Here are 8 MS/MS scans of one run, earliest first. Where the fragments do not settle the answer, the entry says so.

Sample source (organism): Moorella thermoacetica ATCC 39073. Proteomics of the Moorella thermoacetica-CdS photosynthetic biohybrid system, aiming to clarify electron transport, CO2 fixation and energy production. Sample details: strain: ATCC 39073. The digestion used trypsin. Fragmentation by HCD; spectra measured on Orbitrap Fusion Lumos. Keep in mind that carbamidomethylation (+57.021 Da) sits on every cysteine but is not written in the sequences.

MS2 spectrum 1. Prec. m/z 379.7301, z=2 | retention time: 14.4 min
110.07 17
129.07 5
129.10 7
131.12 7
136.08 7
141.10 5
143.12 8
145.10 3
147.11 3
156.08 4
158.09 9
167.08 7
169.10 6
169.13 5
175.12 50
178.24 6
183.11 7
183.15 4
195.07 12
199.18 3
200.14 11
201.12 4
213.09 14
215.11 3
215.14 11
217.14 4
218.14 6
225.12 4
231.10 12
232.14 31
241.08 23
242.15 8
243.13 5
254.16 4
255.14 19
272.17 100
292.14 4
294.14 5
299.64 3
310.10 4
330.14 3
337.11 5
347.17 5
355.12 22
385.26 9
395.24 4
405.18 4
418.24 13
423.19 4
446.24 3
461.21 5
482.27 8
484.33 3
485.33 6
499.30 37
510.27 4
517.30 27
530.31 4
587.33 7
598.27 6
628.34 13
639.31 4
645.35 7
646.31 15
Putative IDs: no reliable match
Measured neutral mass: 757.446 Da

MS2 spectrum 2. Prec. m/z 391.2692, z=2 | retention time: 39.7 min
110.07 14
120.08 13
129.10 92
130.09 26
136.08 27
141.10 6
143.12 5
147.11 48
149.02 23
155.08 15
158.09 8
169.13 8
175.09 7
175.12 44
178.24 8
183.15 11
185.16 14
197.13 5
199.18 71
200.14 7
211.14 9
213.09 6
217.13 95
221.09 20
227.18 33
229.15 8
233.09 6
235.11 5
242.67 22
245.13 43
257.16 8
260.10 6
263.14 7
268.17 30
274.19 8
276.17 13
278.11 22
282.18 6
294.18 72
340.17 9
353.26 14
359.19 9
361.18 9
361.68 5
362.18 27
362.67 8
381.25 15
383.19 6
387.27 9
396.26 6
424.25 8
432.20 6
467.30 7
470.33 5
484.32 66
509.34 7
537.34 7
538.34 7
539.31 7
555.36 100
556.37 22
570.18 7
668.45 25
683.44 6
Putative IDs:
1. LLAVPLR	50%
2. none of these	50%
Measured neutral mass: 780.524 Da
Labelled peaks: 158.09 is y1-NH3+ | 175.12 is y1+ | 199.18 is a2+ | 227.18 is b2+ | 242.67 is y4++ | 268.17 is int(AVP) | 381.25 is int(LAVP) | 467.30 is y4-NH3+ | 484.32 is y4+ | 555.36 is y5+ | 668.45 is y6+

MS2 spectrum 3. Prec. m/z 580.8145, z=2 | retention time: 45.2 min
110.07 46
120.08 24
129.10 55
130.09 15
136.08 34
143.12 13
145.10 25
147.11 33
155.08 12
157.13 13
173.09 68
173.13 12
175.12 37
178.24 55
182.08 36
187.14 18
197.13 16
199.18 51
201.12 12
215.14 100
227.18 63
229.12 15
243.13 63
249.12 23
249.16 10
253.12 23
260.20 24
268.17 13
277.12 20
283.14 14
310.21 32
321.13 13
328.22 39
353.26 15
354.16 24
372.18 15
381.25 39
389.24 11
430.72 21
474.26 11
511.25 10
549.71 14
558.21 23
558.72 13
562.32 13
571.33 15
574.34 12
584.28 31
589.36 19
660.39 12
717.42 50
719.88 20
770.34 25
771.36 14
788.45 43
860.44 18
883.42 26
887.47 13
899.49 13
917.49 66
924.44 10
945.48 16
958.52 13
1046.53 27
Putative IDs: no peptide assigned
Measured neutral mass: 1159.614 Da
Seems to contain ions of: LEEAGATVEIK (2+), giving 147.11 is y1+ | 243.13 is b2+ | 260.20 is y2+ | 372.18 is b3+ | 389.24 is y3+ | 589.36 is y5+ | 660.39 is y6+ | 717.42 is y7+ | 788.45 is y8+ | 917.49 is y9+

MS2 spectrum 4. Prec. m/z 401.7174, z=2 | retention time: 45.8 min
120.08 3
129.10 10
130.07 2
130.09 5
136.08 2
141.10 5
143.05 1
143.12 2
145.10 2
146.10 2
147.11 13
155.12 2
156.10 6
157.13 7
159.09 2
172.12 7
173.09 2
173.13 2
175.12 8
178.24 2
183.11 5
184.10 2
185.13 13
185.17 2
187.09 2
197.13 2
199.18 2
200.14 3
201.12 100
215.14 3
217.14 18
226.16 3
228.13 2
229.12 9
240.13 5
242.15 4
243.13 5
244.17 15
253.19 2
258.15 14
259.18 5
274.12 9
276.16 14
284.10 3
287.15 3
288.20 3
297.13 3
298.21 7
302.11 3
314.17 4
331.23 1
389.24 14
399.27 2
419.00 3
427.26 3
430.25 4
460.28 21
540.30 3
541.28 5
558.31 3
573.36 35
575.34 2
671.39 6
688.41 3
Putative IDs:
1. DLNEAIK	45%
2. none of these	55%
Measured neutral mass: 801.420 Da
Labelled peaks: 129.10 is y1-H2O+ | 130.09 is y1-NH3+ | 147.11 is y1+ | 201.12 is a2+ | 229.12 is b2+ | 314.17 is int(EAI) | 331.23 is y3+ | 460.28 is y4+

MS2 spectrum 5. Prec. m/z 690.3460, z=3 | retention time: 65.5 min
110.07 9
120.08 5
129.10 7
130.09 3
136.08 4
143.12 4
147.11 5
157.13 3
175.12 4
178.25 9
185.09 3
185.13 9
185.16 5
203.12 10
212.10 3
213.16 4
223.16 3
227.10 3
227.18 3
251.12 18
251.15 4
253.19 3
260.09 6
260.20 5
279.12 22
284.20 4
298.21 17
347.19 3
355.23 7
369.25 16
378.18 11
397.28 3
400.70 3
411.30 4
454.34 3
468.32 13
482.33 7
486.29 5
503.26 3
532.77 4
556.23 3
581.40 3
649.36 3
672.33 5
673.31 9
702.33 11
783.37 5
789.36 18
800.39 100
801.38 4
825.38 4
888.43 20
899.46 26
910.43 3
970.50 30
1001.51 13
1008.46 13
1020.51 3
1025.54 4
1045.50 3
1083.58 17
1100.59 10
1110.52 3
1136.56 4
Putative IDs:
1. HLGLPNWDKPSMACLSSR	40%
2. none of these	60%
Measured neutral mass: 2068.016 Da
Labelled peaks: 110.07 is imm H | 175.12 is y1+ | 223.16 is a2+ | 251.15 is b2+ | 1008.46 is y9+ | 1136.56 is y10+
Apparently also in the isolation window: LAILAVPAEEAQR (2+), giving 185.13 is b2+ | 298.21 is b3+ | 411.30 is b4+ | 482.33 is b5+ | 503.26 is y4+ | 581.40 is b6+ | 800.39 is y7+ | 899.46 is y8+ | 970.50 is y9+ | 1083.58 is y10+

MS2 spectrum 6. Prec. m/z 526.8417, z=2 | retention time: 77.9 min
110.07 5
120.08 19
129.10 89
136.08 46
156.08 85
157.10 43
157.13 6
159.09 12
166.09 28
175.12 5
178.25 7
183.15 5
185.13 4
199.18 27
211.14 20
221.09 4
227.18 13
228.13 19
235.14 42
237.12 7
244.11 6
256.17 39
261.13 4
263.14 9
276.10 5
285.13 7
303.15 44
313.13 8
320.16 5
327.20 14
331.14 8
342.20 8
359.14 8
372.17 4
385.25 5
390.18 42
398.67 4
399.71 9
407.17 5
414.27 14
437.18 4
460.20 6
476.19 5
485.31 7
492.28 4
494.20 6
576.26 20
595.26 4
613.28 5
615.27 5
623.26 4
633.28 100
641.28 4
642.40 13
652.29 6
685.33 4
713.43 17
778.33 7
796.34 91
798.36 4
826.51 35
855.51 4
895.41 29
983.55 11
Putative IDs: none found
Measured neutral mass: 1051.669 Da

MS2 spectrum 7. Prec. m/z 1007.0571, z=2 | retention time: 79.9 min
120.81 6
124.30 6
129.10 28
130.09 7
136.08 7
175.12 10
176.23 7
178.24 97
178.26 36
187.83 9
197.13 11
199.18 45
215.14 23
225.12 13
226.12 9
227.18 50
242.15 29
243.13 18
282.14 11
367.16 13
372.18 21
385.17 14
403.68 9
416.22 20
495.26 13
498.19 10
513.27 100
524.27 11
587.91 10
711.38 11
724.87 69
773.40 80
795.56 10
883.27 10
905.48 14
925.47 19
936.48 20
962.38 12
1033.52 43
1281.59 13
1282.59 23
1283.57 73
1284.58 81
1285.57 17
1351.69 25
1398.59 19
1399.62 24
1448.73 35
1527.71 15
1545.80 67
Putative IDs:
1. LIIQPPPSLEGNIQPPGDK	90%
Bond coverage: 7 of 18
Measured neutral mass: 2012.100 Da
Stretches of unproven order: I3-Q4, P7-E10, G11-Q14, P16-K19
Labelled peaks: 129.10 is y1-H2O+ | 130.09 is y1-NH3+ | 199.18 is a2+ | 215.14 is int(LE-CO) | 225.12 is int(LE-H2O) | 226.12 is int(QP) | 227.18 is b2+ | 242.15 is int(IQ) | 243.13 is int(LE) | 282.14 is int(PPS) | 416.22 is y4+ | 495.26 is y5-H2O+ | 513.27 is y5+ | 524.27 is int(PPSLE) | 724.87 is y14++ | 773.40 is y15++ | 925.47 is y9+ | 1351.69 is y13+ | 1448.73 is y14+ | 1545.80 is y15+

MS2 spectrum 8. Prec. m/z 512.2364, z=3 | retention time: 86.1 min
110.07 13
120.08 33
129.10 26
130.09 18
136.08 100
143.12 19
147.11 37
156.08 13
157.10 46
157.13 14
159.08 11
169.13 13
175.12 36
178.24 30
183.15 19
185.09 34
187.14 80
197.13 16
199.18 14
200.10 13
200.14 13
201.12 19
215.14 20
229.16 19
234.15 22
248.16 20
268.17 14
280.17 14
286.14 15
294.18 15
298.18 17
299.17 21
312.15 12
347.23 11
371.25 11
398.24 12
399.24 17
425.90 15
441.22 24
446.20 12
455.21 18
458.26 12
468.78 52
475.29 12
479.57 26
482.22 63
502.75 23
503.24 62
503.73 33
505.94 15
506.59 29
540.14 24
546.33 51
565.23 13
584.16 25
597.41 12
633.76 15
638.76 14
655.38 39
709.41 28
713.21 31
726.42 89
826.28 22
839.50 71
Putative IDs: no reliable match
Measured neutral mass: 1533.687 Da